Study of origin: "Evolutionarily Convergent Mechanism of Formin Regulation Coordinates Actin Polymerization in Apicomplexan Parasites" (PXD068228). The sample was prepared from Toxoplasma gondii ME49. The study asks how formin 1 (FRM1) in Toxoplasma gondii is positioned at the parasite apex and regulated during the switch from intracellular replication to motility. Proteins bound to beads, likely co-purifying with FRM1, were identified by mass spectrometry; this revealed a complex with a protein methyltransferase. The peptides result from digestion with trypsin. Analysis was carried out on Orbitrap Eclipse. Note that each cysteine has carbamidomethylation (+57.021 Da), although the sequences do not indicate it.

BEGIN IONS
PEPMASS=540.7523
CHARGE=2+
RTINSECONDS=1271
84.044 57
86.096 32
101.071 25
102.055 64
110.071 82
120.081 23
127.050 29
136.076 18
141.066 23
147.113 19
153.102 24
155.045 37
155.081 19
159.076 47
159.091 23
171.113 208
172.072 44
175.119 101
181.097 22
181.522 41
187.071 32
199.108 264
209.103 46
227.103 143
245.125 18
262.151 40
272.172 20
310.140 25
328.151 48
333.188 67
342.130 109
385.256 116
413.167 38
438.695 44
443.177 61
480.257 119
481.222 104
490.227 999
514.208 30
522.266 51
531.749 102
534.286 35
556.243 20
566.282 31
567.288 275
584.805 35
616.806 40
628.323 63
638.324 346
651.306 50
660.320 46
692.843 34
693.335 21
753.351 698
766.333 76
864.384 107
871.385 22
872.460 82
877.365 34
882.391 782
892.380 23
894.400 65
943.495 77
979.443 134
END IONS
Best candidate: TPEDASFASR
Probability: 0.99
Mods: none
Mass error: +1.6 ppm
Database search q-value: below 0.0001
From protein: Transmembrane protein (TGME49_222300, S8GU09)
Peak assignments: 490.227: y9 2+, 882.391: y8, 753.351: y7, 638.324: y6, 567.288: y5, 199.108: b2, 171.113: a2, 227.103: PE internal, 979.443: y9, 480.257: y4, 342.130: PED internal, 864.384: y8-H2O, 481.222: y9-H2O 2+, 531.749: precursor-H2O 2+, 175.119: y1, 333.188: y3, 102.055: immonium E, 443.177: b4, 84.044: immonium E-H2O, 328.151: b3, 159.076: AS internal, 262.151: y2, 413.167: PEDA internal, 187.071: DA internal, 310.140: b3-H2O, 141.066: AS-H2O internal, 120.081: immonium F, 181.097: b2-H2O, 245.125: y2-NH3